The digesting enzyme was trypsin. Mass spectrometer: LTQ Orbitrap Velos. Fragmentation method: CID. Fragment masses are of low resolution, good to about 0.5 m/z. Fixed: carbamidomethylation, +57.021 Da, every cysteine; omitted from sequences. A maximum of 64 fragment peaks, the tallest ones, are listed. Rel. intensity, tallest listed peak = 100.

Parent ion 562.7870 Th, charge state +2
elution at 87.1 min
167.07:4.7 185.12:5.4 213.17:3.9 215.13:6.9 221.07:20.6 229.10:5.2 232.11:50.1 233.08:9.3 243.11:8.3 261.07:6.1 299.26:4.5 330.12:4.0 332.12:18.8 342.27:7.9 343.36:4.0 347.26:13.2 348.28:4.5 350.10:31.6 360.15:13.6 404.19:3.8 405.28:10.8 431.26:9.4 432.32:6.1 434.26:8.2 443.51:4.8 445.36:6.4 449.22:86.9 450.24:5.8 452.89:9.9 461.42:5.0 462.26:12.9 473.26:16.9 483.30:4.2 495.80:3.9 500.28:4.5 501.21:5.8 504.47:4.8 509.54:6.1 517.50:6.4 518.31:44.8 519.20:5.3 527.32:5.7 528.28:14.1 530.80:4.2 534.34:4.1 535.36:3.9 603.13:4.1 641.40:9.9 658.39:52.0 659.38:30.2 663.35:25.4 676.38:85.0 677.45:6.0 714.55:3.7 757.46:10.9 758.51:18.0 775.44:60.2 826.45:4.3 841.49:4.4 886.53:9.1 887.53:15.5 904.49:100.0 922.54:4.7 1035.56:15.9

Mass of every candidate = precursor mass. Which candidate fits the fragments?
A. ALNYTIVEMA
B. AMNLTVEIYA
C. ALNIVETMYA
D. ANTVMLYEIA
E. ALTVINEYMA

Candidate A.

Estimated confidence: almost certain, 99%
Ions assigned: b2-H2O 167.07 | b2 185.12 | y2 221.07 | b3 299.26 | y3-H2O 332.12 | y3 350.10 | y4-H2O 431.26 | a4 434.26 | b4-NH3 445.36 | y4 449.22 | y4 iso1 450.24 | b4 462.26 | b6-H2O 658.39 | y6 663.35 | b6 676.38 | b6 iso1 677.45 | b7-H2O 757.46 | b7-NH3 758.51 | b7 775.44 | y7 826.45 | b8-H2O 886.53 | b8-NH3 887.53 | b8 904.49 | y8-H2O 922.54 | b9 1035.56